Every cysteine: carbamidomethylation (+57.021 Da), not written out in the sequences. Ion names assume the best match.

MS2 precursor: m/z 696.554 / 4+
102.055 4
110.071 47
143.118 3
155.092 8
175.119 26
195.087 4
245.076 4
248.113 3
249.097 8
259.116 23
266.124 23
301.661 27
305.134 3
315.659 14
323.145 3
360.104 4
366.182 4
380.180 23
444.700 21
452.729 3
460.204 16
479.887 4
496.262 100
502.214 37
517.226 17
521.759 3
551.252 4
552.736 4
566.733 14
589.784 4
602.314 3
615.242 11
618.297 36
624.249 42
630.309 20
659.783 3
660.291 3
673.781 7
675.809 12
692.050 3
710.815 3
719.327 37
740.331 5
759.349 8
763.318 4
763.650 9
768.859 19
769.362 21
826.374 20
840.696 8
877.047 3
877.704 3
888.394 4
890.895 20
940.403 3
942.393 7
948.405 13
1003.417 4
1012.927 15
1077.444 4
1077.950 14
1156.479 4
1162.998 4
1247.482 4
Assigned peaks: 102.055 = Imm-E; 110.071 = Imm-H; 175.119 = y(1); 195.087 = internal GH; 245.076 = internal ED; 248.113 = b(2)-H2O; 249.097 = b(2)-NH3; 259.116 = b(5) 2+; 266.124 = b(2); 305.134 = b(3)-H2O; 315.659 = b(6) 2+; 323.145 = b(3); 360.104 = internal DED; 380.180 = b(7) 2+; 444.700 = b(8) 2+; 452.729 = y(7) 2+; 460.204 = b(4); 479.887 = y(12) 3+; 496.262 = y(4); 502.214 = b(9) 2+; 517.226 = b(5); 551.252 = y(14) 3+; 566.733 = b(10) 2+; 589.784 = y(9) 2+; 602.314 = a(6); 615.242 = b(11)-H2O 2+; 618.297 = y(10) 2+; 624.249 = b(11) 2+; 630.309 = b(6); 673.781 = b(12) 2+; 675.809 = y(11) 2+; 692.050 = p-H2O 4+; 710.815 = y(12)-NH3 2+; 719.327 = y(12) 2+; 759.349 = b(7); 763.318 = b(20) 3+; 763.650 = b(20) 3+ isotope; 768.859 = y(13) 2+; 769.362 = y(13) 2+ isotope; 826.374 = y(14) 2+; 888.394 = b(8); 890.895 = y(15) 2+; 948.405 = y(16) 2+; 1003.417 = b(9); 1012.927 = y(17) 2+; 1077.444 = y(18) 2+; 1077.950 = b(19)-H2O 2+; 1247.482 = b(11)
Peptide candidates:
- HQGHGIEEDEDVSDGHHHRDPSHR (0.99)
Monoisotopic mass: 2782.1941 Da; Bonds covered: 17 of 23; Source protein: Sarcoplasmic reticulum histidine-rich calcium-binding protein (HRC, P23327); Organism: Homo sapiens; Precursor neutral mass: 2782.187 Da

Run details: Taxon: Homo sapiens. Recorded for this sample: method: strong cation exchange fractionation; extract: strong cation exchange peptide fraction; fraction: SCX fraction X. Digestion was done with trypsin. Fragmentation method: HCD.